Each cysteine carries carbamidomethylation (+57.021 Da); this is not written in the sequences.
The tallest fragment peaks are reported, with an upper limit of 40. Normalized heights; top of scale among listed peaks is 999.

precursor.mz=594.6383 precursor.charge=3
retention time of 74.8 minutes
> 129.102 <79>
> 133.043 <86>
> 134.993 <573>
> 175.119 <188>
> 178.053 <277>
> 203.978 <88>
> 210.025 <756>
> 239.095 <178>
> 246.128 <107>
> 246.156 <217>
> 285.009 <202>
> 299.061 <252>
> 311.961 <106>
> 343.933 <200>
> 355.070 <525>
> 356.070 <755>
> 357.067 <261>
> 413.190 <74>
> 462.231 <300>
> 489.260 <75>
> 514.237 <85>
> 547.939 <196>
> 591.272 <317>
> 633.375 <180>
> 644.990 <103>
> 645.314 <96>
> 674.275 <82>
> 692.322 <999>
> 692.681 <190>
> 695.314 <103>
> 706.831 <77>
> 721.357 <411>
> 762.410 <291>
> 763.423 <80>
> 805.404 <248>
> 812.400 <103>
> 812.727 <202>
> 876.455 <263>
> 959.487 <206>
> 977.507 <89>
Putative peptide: LRYSLENTLTESEAR, probability 99%
Formula: C75H124N22O28
Theoretical neutral mass: 1780.8955 Da
Cleavages seen: 9 of 14
Protein match: Keratin, type I cuticular Ha3-II (KRT33B, Q14525)
Protein positions: 292-306
Observed mass: 1780.893 Da
Residues the ladder does not order: L1-L5, S12-E13
Ion assignments:
| m/z | ion |
|---|---|
| 175.119 | y1+ |
| 246.156 | y2+ |
| 462.231 | y4+ |
| 489.260 | b8++ |
| 591.272 | y5+ |
| 633.375 | b5+ |
| 692.322 | y6+ |
| 762.410 | b6+ |
| 805.404 | y7+ |
| 876.455 | b7+ |
| 959.487 | b8-H2O+ |
| 977.507 | b8+ |

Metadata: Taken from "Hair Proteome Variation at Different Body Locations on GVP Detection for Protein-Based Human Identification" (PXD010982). Sample source (organism): Homo sapiens. enzyme=trypsin. Fragment spectra were generated by HCD and measured on Q Exactive.